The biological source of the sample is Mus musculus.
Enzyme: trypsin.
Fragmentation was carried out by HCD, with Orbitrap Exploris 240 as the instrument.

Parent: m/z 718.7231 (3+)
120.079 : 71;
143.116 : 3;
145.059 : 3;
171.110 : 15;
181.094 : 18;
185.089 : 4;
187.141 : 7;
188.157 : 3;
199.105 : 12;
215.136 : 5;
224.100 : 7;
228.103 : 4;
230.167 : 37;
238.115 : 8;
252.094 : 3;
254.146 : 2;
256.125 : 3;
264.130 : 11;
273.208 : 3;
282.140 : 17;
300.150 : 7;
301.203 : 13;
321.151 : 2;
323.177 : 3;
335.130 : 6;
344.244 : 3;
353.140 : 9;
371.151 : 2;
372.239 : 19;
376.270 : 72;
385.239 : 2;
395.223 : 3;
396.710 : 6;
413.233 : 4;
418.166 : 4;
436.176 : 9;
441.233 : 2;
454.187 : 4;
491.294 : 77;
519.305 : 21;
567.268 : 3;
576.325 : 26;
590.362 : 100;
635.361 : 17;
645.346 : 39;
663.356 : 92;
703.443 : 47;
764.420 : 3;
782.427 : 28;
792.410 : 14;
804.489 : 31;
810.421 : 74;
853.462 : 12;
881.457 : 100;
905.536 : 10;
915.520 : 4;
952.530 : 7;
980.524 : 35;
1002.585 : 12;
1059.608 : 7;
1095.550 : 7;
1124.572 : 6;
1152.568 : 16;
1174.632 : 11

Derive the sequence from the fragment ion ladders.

Charge 3+ and m/z 718.7231 put the neutral mass of the precursor at 2153.147 Da.

y ladder as read from the C-terminus, with water plus a proton (19.018) as the base:
y1 376.270: +357.252 = K(+229.16)
y2 491.294: +115.024 = D
y3 590.362: +99.068 = V
y4 703.443: +113.081 = L/I
y5 804.489: +101.046 = T
y6 905.536: +101.047 = T
y7 1002.585: +97.049 = P
y8 1059.608: +57.023 = G
y9 1174.632: +115.024 = possibly D
Delta (MH+ - last y): 979.52 = an unresolved gap

b series, reading in from the N-terminus, initial value a proton (1.007):
b1 301.203: +300.196 = A with the terminal +229.16
b2 372.239: +71.036 = A
b3 519.305: +147.066 = F
b4 576.325: +57.020 = G
b5 663.356: +87.031 = S
b6 810.421: +147.065 = F
b7 881.457: +71.036 = A
b8 980.524: +99.067 = V
b9 1095.550: +115.026 = possibly D
b10 1152.568: +57.018 = G

Combined: [+229.1629]-AAFGSFAV[gap 115.026]GPTTLVDK[+229.1629]. These steps give only the mass of each gap. L stands for leucine or isoleucine, which have the same mass.

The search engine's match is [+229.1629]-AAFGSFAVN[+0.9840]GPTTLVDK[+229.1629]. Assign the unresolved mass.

N[+0.9840] accounts for the 115.026 gap (calc. 115.027).
Its calculated mass is 2153.177 Da, and the precursor gives 2153.147.

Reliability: 99%
Peak annotations: 376.270 -> y1+; 491.294 -> y2+; 590.362 -> y3+; 703.443 -> y4+; 804.489 -> y5+; 905.536 -> y6+; 1002.585 -> y7+; 1059.608 -> y8+; 1174.632 -> y9+; 301.203 -> b1+; 372.239 -> b2+; 519.305 -> b3+; 576.325 -> b4+; 663.356 -> b5+; 810.421 -> b6+; 881.457 -> b7+; 980.524 -> b8+; 1095.550 -> b9+; 1152.568 -> b10+; 645.346 -> b5-H2O+; 792.410 -> b6-H2O+; 273.208 -> a1+; 344.244 -> a2+; 635.361 -> a5+; 782.427 -> a6+; 853.462 -> a7+; 952.530 -> a8+; 1124.572 -> a10+; 143.116 -> internal-AV-CO; 145.059 -> internal-GS; 171.110 -> internal-AV; 181.094 -> internal-PT-H2O; 187.141 -> internal-TL-CO; 199.105 -> internal-PT; 215.136 -> internal-TL; 238.115 -> internal-GPT-H2O; 256.125 -> internal-GPT; 282.140 -> internal-PTT-H2O; 300.150 -> internal-PTT; 371.151 -> internal-N[+0.9840]GPT; 413.233 -> internal-PTTL; 120.079 -> immonium F; 230.167 -> cleaved tag